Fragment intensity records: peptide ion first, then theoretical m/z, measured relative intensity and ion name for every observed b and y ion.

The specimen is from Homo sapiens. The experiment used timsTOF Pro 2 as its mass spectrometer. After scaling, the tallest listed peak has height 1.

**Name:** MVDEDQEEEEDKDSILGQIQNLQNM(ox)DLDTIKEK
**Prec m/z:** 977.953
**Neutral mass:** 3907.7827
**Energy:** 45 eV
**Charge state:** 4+
│ m/z (Th) │ Abundance │ Annotation │
│ 404.250 │ 0.62 │ y_3 │
│ 475.186 │ 0.23 │ b_4 │
│ 517.334 │ 0.73 │ y_4 │
│ 590.213 │ 0.53 │ b_5 │
│ 618.382 │ 0.28 │ y_5 │
│ 718.271 │ 0.30 │ b_6 │
│ 733.409 │ 0.37 │ y_6 │
│ 840.315 │ 0.69 │ b_14(2+) │
│ 846.493 │ 0.55 │ y_7 │
│ 847.314 │ 0.40 │ b_7 │
│ 896.857 │ 1.00 │ b_15(2+) │
│ 981.910 │ 0.77 │ b_17(2+) │
│ 1002.507 │ 0.58 │ y_17(2+) │
│ 1059.049 │ 0.55 │ y_18(2+) │
│ 1105.399 │ 0.64 │ b_9 │
│ 1216.620 │ 0.77 │ y_21(2+) │
│ 1222.598 │ 0.18 │ y_10 │
│ 1223.532 │ 0.41 │ b_21(2+) │
│ 1280.074 │ 0.91 │ b_22(2+) │
│ 1350.657 │ 0.30 │ y_11 │
│ 1402.703 │ 0.51 │ y_24(2+) │

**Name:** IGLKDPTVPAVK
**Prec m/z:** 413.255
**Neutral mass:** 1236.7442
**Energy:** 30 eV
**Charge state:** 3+
│ m/z (Th) │ Abundance │ Annotation │
│ 246.181 │ 1.00 │ y_2 │
│ 264.163 │ 0.75 │ b_5(2+) │
│ 414.271 │ 0.74 │ y_4 │
│ 527.319 │ 0.87 │ b_5 │
│ 711.440 │ 0.44 │ y_7 │
│ 725.419 │ 0.45 │ b_7 │
│ 824.488 │ 0.85 │ b_8 │
│ 826.467 │ 0.58 │ y_8 │
│ 954.562 │ 0.48 │ y_9 │

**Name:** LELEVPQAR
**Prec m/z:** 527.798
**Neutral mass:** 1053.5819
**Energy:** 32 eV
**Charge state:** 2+
│ m/z (Th) │ Abundance │ Annotation │
│ 243.134 │ 0.48 │ b_2 │
│ 356.218 │ 0.30 │ b_3 │
│ 374.215 │ 0.28 │ y_3 │
│ 471.267 │ 0.51 │ y_4 │
│ 485.261 │ 0.35 │ b_4 │
│ 570.336 │ 0.35 │ y_5 │
│ 699.378 │ 0.60 │ y_6 │
│ 812.462 │ 1.00 │ y_7 │
│ 880.477 │ 0.24 │ b_8 │
│ 941.505 │ 0.36 │ y_8 │

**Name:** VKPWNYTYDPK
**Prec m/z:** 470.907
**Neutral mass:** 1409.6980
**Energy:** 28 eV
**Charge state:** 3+
│ m/z (Th) │ Abundance │ Annotation │
│ 228.171 │ 0.86 │ b_2 │
│ 244.166 │ 0.84 │ y_2 │
│ 359.193 │ 0.38 │ y_3 │
│ 511.303 │ 0.10 │ b_4 │
│ 522.256 │ 0.71 │ y_4 │
│ 592.275 │ 0.80 │ y_9(2+) │
│ 623.304 │ 0.41 │ y_5 │
│ 625.346 │ 0.69 │ b_5 │
│ 656.322 │ 0.50 │ y_10(2+) │
│ 786.367 │ 1.00 │ y_6 │
│ 788.409 │ 0.99 │ b_6 │
│ 889.457 │ 0.29 │ b_7 │
│ 900.410 │ 0.50 │ y_7 │
│ 1086.489 │ 0.42 │ y_8 │

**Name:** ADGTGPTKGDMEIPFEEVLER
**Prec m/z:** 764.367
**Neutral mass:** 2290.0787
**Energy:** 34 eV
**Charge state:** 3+
│ m/z (Th) │ Abundance │ Annotation │
│ 345.140 │ 0.46 │ b_4 │
│ 417.246 │ 0.51 │ y_3 │
│ 499.215 │ 0.33 │ b_6 │
│ 509.764 │ 1.00 │ y_8(2+) │
│ 516.314 │ 0.34 │ y_4 │
│ 566.306 │ 0.38 │ y_9(2+) │
│ 580.748 │ 0.54 │ b_12(2+) │
│ 637.290 │ 0.43 │ b_13(2+) │
│ 645.357 │ 0.20 │ y_5 │
│ 728.357 │ 0.39 │ b_8 │
│ 774.399 │ 0.29 │ y_6 │
│ 896.943 │ 0.38 │ y_15(2+) │
│ 900.406 │ 0.29 │ b_10 │
│ 921.468 │ 0.34 │ y_7 │
│ 937.927 │ 0.49 │ b_18(2+) │
│ 945.469 │ 0.38 │ y_16(2+) │
│ 1018.520 │ 0.50 │ y_8 │
│ 1031.446 │ 0.24 │ b_11 │
│ 1053.015 │ 0.18 │ y_19(2+) │
│ 1058.991 │ 0.26 │ b_20(2+) │
│ 1160.489 │ 0.53 │ b_12 │
│ 1273.573 │ 0.30 │ b_13 │

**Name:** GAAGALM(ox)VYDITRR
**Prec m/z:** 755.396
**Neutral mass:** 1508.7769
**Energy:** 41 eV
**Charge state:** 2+
│ m/z (Th) │ Abundance │ Annotation │
│ 328.162 │ 0.73 │ b_5 │
│ 331.220 │ 0.83 │ y_2 │
│ 441.246 │ 0.97 │ b_6 │
│ 545.352 │ 0.80 │ y_4 │
│ 588.281 │ 0.93 │ b_7 │
│ 660.379 │ 0.73 │ y_5 │
│ 687.349 │ 0.63 │ b_8 │
│ 823.442 │ 0.89 │ y_6 │
│ 850.413 │ 0.27 │ b_9 │
│ 965.440 │ 0.13 │ b_10 │
│ 1335.673 │ 1.00 │ b_13 │

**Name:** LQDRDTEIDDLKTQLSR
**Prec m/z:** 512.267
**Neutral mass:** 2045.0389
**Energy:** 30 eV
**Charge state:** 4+
│ m/z (Th) │ Abundance │ Annotation │
│ 366.722 │ 0.52 │ y_6(2+) │
│ 503.294 │ 0.58 │ y_4 │
│ 538.291 │ 0.57 │ y_9(2+) │
│ 594.833 │ 1.00 │ y_10(2+) │
│ 604.341 │ 0.23 │ y_5 │
│ 729.353 │ 0.36 │ b_6 │
│ 732.436 │ 0.61 │ y_6 │
│ 858.395 │ 0.25 │ b_7 │
│ 960.547 │ 0.44 │ y_8 │
│ 1201.533 │ 0.47 │ b_10 │

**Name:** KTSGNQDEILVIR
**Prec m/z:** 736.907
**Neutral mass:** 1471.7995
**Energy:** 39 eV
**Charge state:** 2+
│ m/z (Th) │ Abundance │ Annotation │
│ 387.271 │ 1.00 │ y_3 │
│ 500.355 │ 0.39 │ y_4 │
│ 613.440 │ 0.62 │ y_5 │
│ 616.305 │ 0.21 │ b_6 │
│ 731.332 │ 0.49 │ b_7 │
│ 742.482 │ 0.24 │ y_6 │
│ 857.509 │ 0.05 │ y_7 │
│ 860.374 │ 0.23 │ b_8 │
│ 973.458 │ 0.33 │ b_9 │
│ 985.568 │ 0.24 │ y_8 │
│ 1099.611 │ 0.09 │ y_9 │
│ 1156.632 │ 0.11 │ y_10 │
│ 1243.664 │ 0.31 │ y_11 │
│ 1298.695 │ 0.04 │ b_12 │
│ 1344.712 │ 0.22 │ y_12 │

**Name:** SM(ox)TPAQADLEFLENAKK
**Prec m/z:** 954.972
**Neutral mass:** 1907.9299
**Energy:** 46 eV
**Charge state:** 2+
│ m/z (Th) │ Abundance │ Annotation │
│ 460.288 │ 0.51 │ y_4 │
│ 504.212 │ 0.39 │ b_5 │
│ 632.271 │ 0.25 │ b_6 │
│ 702.414 │ 1.00 │ y_6 │
│ 703.308 │ 0.41 │ b_7 │
│ 818.335 │ 0.43 │ b_8 │
│ 849.483 │ 0.58 │ y_7 │
│ 978.525 │ 0.31 │ y_8 │
│ 1060.462 │ 0.35 │ b_10 │
│ 1091.609 │ 0.29 │ y_9 │
│ 1206.636 │ 0.34 │ y_10 │
│ 1207.530 │ 0.17 │ b_11 │
│ 1277.674 │ 0.25 │ y_11 │
│ 1405.732 │ 0.33 │ y_12 │
│ 1573.822 │ 0.38 │ y_14 │

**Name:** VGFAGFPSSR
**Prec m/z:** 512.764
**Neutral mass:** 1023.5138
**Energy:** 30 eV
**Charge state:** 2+
│ m/z (Th) │ Abundance │ Annotation │
│ 304.166 │ 0.54 │ b_3 │
│ 446.236 │ 0.48 │ y_4 │
│ 579.293 │ 0.38 │ b_6 │
│ 593.304 │ 0.43 │ y_5 │
│ 650.326 │ 0.83 │ y_6 │
│ 721.363 │ 1.00 │ y_7 │
│ 868.431 │ 0.46 │ y_8 │
│ 925.453 │ 0.79 │ y_9 │